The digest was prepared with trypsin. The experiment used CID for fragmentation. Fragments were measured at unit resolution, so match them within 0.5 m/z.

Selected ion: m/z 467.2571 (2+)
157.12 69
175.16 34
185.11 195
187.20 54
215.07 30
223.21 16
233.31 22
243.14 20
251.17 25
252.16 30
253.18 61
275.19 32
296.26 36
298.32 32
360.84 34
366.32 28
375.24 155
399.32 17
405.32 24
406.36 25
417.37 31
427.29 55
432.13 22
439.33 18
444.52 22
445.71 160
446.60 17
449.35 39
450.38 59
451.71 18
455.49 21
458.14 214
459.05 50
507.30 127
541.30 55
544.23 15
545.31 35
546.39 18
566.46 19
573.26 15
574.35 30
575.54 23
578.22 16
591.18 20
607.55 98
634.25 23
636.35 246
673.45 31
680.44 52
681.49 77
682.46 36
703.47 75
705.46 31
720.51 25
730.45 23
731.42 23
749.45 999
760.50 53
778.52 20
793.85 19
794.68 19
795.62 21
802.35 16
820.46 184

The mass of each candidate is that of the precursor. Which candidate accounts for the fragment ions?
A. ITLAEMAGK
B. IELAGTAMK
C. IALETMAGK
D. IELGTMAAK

IALETMAGK, candidate C.

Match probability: 99%
Annotation:
m/z 157.12: a2+
m/z 185.11: b2+
m/z 187.20: y2-NH3+
m/z 275.19: y3+
m/z 298.32: b3+
m/z 375.24: y7++
m/z 427.29: b4+
m/z 458.14: prec-H2O++
m/z 507.30: y5+
m/z 636.35: y6+
m/z 730.45: b7+
m/z 749.45: y7+
m/z 820.46: y8+